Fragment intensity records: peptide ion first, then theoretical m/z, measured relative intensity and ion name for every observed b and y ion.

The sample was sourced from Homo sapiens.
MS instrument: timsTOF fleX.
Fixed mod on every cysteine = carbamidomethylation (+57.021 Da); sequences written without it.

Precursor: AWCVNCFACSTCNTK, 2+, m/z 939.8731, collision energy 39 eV
- 1088.450=100% y9
- 710.314=88% y6
- 938.365=59% b7
- 1009.402=40% b8
- 1248.481=23% y10
- 941.382=12% y8
- 870.344=11% y7

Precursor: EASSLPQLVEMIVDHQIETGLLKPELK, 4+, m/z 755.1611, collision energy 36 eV
- 585.288=100% b6
- 1047.069=98% y18++
- 1153.145=98% y20++
- 1096.603=58% y19++
- 982.548=55% y17++
- 860.486=54% y15++
- 488.235=52% b5
- 1240.751=40% y11
- 825.414=39% b15++
- 998.624=27% y9
- 917.028=26% y16++
- 925.499=26% b9
- 897.577=13% y8

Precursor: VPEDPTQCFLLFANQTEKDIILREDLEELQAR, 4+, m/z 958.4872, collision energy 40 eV
- 927.388=100% b8
- 1036.055=91% y17++
- 1074.456=80% b9
- 985.531=60% y16++
- 1192.624=56% y20++
- 858.468=44% y7

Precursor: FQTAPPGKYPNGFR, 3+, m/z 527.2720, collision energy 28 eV
- 1035.537=100% y9
- 1132.590=89% y10
- 938.484=84% y8
- 753.368=81% y6
- 544.282=59% b10++
- 881.463=13% y7

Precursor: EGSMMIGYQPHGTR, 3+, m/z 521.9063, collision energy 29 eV
- 649.268=100% b6
- 858.422=64% y7
- 695.300=52% b13++
- 915.443=45% y8
- 1028.527=20% y9

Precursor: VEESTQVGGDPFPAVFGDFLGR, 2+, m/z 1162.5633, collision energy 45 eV
- 1002.437=100% b10
- 1246.559=58% b12
- 910.478=54% y8
- 773.368=52% b7
- 1078.568=43% y10
- 1099.490=22% b11
- 981.515=12% y9

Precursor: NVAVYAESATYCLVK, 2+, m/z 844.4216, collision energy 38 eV
- 1006.484=100% b10
- 1070.519=100% y9
- 1141.556=75% y10
- 941.476=67% y8
- 905.436=17% b9

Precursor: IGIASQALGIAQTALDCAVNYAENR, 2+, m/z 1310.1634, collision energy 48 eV
- 1211.511=100% y10
- 1123.647=80% b12
- 766.348=61% y6
- 924.551=61% b10
- 1096.484=51% y9
- 995.588=49% b11
- 936.453=39% y8

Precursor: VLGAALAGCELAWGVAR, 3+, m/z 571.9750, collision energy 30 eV
- 942.471=100% b10
- 1055.555=86% b11
- 1126.593=46% b12
- 901.489=39% y8
- 772.446=23% y7
- 1061.520=13% y9
- 1118.541=12% y10